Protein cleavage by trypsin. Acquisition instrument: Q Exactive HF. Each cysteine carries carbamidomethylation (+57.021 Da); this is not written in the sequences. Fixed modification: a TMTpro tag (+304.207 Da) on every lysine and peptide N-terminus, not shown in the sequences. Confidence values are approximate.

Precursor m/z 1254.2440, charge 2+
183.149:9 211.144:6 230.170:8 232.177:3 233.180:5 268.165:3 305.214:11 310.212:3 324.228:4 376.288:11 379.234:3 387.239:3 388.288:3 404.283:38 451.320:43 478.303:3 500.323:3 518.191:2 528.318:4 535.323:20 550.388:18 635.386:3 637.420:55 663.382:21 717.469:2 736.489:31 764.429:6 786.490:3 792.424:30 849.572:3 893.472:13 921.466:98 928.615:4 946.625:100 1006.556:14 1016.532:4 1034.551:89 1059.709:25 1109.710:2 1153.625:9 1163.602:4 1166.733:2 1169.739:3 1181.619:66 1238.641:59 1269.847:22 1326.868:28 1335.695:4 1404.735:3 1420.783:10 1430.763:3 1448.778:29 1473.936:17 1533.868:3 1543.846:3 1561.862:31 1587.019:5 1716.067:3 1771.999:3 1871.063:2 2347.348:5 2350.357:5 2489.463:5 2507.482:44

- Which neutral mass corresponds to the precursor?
  2506.473 Da, from (m/z − 1.00728) × 2.

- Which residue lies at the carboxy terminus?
  Lysine (K).

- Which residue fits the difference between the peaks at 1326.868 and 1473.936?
  The two peaks differ by 147.068; this matches phenylalanine (F), residue mass 147.068.

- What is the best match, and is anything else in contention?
  VMQEEIFGPILPIVSVK (99%)

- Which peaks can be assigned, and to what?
  internal PI-CO at 183.149, internal PI at 211.144, internal GPI at 268.165, whole tag at 305.214, internal PIV at 310.212, internal PIL at 324.228, a1 at 376.288, b1 at 404.283, y1 at 451.320, internal MQEE at 518.191, b2 at 535.323, y2 at 550.388, a3 at 635.386, y3 at 637.420, b3 at 663.382, y4 at 736.489, a4 at 764.429, b4 at 792.424, y5 at 849.572, a5 at 893.472, b5 at 921.466, y6-H2O at 928.615, y6 at 946.625, a6 at 1006.556, b6-H2O at 1016.532, b6 at 1034.551, y7 at 1059.709, a7 at 1153.625, b7-H2O at 1163.602, b7 at 1181.619, b8 at 1238.641, y9 at 1269.847, y10 at 1326.868, b9 at 1335.695, a10 at 1420.783, b10-H2O at 1430.763, b10 at 1448.778, y11 at 1473.936, a11 at 1533.868, b11-H2O at 1543.846, b11 at 1561.862, y12 at 1587.019, y13 at 1716.067, b13 at 1771.999, b14 at 1871.063, parent at 2507.482

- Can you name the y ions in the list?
  y1, y2, y3, y4, y5, y6, y7, y9, y10, y11, y12 and y13.

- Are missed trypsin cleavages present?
  None.